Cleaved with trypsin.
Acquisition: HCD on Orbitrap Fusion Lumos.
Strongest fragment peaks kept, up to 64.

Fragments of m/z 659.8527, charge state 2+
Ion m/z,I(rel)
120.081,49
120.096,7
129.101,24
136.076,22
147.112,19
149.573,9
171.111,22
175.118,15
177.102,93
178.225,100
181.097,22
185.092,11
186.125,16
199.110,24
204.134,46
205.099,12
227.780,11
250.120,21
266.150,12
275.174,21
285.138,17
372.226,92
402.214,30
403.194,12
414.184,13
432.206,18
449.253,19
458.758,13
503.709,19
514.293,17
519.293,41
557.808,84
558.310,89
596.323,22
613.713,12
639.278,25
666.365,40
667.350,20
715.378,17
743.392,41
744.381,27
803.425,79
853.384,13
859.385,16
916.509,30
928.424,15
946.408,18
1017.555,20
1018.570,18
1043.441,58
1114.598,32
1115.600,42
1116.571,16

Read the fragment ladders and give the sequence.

Precursor m/z 659.8527 at 2+ works out to 1317.691 Da neutral mass.

y ions in order from the C-terminus, measured from water plus a proton (19.018):
y1 147.112: +128.094 = K
y2 204.134: +57.022 = G
y3 275.174: +71.040 = A
y4 372.226: +97.052 = P
y5 519.293: +147.067 = F
y6 666.365: +147.072 = F
y7 803.425: +137.060 = H
y8 916.509: +113.084 = L/I
y9 1017.555: +101.046 = T
y10 1114.598: +97.043 = P
Last y ion to whole peptide (MH+): 204.10 = a gap that fits F + G (order open)

Take a proton (1.007) as the start and read the b series from the N-terminus:
b2 205.099: +204.092 = a gap that fits F + G (order open)
b4 403.194: +198.095 = a gap that fits P + T (order open)

These singly charged ions give only part of the sequence: [gap 204.092]PTLHFFPAGK. L stands for leucine or isoleucine, which have the same mass.

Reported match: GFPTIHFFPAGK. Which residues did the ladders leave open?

204.092 = GF (calculated 204.090)
The whole peptide comes to 1317.687 Da, against 1317.691 measured.

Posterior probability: 0.99
Fragment annotation: a2 at 177.102, y4 at 372.226, y10 2+ iso1 at 558.310, y10 2+ at 557.808, y7 at 803.425, imm F at 120.081, y2 at 204.134, y10 iso1 at 1115.600, PTIHFF internal at 743.392, y5 at 519.293, y6 at 666.365, y10 at 1114.598, y8 at 916.509, y7 2+ at 402.214, PT internal at 199.110, y1-H2O at 129.101, PT-H2O internal at 181.097, PTIHF internal at 596.323, y3 at 275.174, y9 at 1017.555, PTIH internal at 449.253, y1 at 147.112, HFF internal at 432.206, HF internal at 285.138, y2-H2O at 186.125, y8 2+ at 458.758, b4 at 403.194, b2 at 205.099